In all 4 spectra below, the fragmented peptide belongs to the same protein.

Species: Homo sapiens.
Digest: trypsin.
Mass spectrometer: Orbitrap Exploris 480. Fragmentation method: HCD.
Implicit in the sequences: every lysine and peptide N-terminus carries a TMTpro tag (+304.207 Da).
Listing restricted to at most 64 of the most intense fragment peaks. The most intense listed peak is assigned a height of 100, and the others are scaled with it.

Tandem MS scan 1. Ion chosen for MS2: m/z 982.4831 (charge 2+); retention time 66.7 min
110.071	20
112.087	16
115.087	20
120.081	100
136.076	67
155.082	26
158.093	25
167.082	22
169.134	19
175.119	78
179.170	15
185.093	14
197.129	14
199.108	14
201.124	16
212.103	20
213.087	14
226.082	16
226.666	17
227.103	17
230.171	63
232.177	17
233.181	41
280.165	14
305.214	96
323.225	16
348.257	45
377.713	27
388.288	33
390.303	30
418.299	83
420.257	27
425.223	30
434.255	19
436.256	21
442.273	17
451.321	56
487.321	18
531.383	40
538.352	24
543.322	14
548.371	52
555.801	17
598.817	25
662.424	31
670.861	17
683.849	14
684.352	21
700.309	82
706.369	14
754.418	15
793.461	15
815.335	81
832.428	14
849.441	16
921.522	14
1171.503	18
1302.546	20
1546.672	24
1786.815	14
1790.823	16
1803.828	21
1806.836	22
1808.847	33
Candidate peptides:
* LLMMAGIDDCYTSAR - 99%
Interpreted peaks:
m/z 112.09: immonium R-NH3
m/z 136.08: immonium Y
m/z 158.09: y1-NH3
m/z 175.12: y1
m/z 305.21: tag ion
m/z 390.30: a1
m/z 418.30: b1
m/z 531.38: b2
m/z 662.42: b3
m/z 700.31: y6
m/z 793.46: b4
m/z 815.34: y7
m/z 921.52: b6
m/z 1171.50: y11
m/z 1302.55: y12
m/z 1546.67: y14

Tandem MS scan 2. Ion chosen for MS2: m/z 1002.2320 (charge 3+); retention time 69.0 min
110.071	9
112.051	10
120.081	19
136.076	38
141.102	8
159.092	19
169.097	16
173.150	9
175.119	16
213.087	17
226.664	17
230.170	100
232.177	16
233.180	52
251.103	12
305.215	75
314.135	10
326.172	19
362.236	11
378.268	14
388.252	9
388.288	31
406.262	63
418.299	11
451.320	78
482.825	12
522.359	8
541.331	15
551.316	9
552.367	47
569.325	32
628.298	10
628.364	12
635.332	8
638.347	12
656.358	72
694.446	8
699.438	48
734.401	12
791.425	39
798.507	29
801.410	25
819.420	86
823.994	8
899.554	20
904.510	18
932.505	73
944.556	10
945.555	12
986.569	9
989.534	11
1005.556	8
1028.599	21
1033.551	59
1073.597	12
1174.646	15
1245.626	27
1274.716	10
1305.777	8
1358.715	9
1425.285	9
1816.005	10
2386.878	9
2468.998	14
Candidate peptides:
* TYSYLTPDLWKETVFTK - 99%
Interpreted peaks:
m/z 120.08: immonium F
m/z 136.08: immonium Y
m/z 159.09: immonium W
m/z 213.09: int. PD
m/z 251.10: int. YS
m/z 305.22: tag ion
m/z 314.14: int. TPD
m/z 326.17: int. PDL
m/z 378.27: a1
m/z 406.26: b1
m/z 451.32: y1
m/z 541.33: a2
m/z 551.32: b2-H2O
m/z 552.37: y2
m/z 569.33: b2
m/z 628.36: a3
m/z 638.35: b3-H2O
m/z 656.36: b3
m/z 699.44: y3
m/z 791.43: a4
m/z 798.51: y4
m/z 801.41: b4-H2O
m/z 819.42: b4
m/z 823.99: y8^2+
m/z 899.55: y5
m/z 904.51: a5
m/z 932.51: b5
m/z 944.56: int. PDLWK
m/z 986.57: y11^2+
m/z 1005.56: a6
m/z 1028.60: y6
m/z 1033.55: b6
m/z 1073.60: int. PDLWKE
m/z 1245.63: b8
m/z 1358.72: b9

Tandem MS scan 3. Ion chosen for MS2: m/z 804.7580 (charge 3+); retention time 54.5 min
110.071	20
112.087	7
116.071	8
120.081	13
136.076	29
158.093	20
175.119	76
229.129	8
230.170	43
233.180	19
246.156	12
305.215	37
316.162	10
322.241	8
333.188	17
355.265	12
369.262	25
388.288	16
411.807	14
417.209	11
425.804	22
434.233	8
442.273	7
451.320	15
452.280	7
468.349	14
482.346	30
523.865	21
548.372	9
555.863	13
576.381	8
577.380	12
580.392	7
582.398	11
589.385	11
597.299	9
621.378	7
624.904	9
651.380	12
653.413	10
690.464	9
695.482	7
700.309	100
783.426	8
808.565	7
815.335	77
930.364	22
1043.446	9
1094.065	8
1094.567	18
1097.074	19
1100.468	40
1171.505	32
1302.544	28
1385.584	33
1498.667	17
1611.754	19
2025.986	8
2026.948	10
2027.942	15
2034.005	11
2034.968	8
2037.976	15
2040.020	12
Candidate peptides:
* KLLM(ox)MAGIDDCYTSAR - 99%
Interpreted peaks:
m/z 112.09: immonium R-NH3
m/z 136.08: immonium Y
m/z 158.09: y1-NH3
m/z 175.12: y1
m/z 229.13: y2-NH3
m/z 246.16: y2
m/z 305.22: tag ion
m/z 316.16: y3-NH3
m/z 333.19: y3
m/z 369.26: b1^2+
m/z 417.21: y4-NH3
m/z 425.80: b2^2+
m/z 434.23: y4
m/z 482.35: b3^2+
m/z 555.86: b4^2+
m/z 597.30: y5
m/z 621.38: b5^2+
m/z 700.31: y6
m/z 783.43: prec-CH4SO^3+
m/z 815.34: y7
m/z 930.36: y8
m/z 1043.45: y9
m/z 1100.47: y10
m/z 1171.51: y11
m/z 1302.54: y12
m/z 1385.58: y13-CH4SO
m/z 1498.67: y14-CH4SO
m/z 1611.75: y15-CH4SO

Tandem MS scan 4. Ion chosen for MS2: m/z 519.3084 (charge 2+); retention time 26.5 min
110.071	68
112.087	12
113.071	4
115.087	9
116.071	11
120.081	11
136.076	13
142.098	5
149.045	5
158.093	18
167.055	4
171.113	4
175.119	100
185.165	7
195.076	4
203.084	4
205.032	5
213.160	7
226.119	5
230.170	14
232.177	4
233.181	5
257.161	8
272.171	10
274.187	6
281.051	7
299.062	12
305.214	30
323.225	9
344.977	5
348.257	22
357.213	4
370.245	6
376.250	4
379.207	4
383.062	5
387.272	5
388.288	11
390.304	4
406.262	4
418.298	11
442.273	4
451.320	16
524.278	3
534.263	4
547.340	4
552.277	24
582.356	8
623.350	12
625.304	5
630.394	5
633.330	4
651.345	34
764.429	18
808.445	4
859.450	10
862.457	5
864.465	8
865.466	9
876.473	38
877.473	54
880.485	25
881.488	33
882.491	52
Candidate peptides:
* CGSVLVR - 99%
Interpreted peaks:
m/z 112.09: immonium R-NH3
m/z 158.09: y1-NH3
m/z 175.12: y1
m/z 257.16: y2-NH3
m/z 274.19: y2
m/z 305.21: tag ion
m/z 357.21: int. GSVL
m/z 370.25: y3-NH3
m/z 387.27: y3
m/z 524.28: a3
m/z 534.26: b3-H2O
m/z 552.28: b3
m/z 623.35: a4
m/z 630.39: y6
m/z 633.33: b4-H2O
m/z 651.35: b4
m/z 764.43: b5

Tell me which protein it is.
Small ribosomal subunit protein uS5 (RPS2, P15880).

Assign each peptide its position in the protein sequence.
CGSVLVR (188-194), KLLMMAGIDDCYTSAR (212-227), LLMMAGIDDCYTSAR (213-227), TYSYLTPDLWKETVFTK (247-263).

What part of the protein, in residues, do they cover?
The sequence coverage is 40 of 293 residues, equal to 14%.